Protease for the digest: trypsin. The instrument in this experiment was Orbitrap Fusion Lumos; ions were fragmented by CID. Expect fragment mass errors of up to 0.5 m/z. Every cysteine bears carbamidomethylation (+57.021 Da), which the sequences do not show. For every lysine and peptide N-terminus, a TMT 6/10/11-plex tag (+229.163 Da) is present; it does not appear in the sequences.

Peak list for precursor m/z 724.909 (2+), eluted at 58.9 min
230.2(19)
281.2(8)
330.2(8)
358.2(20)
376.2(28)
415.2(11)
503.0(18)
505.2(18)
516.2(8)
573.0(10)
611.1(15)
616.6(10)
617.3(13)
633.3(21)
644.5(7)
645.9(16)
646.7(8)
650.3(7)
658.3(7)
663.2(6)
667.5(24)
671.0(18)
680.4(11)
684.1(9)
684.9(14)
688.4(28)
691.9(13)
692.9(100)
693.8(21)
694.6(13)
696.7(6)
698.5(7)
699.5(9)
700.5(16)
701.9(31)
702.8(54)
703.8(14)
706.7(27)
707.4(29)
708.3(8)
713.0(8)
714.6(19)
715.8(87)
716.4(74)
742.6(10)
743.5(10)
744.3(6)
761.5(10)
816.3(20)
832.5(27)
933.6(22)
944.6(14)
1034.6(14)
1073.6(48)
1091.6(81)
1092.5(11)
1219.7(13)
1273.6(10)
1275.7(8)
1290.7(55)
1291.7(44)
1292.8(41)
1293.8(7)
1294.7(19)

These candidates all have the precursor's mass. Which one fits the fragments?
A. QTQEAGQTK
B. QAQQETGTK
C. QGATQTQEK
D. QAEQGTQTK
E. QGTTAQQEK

(E)
Matched fragment ions of the b and y series: 5 for A, 5 for B, 11 for C, 6 for D and 16 for E.

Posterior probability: 99%
What each peak is: 376.2: y1, 505.2: y2, 633.3: y3, 761.5: y4, 832.5: y5, 933.6: y6, 1034.6: y7, 1091.6: y8, 358.2: b1, 415.2: b2, 516.2: b3, 617.3: b4, 688.4: b5, 944.6: b7, 1073.6: b8, 330.2: a1, 715.8: precursor-H2O++, 1092.5: y8 M+1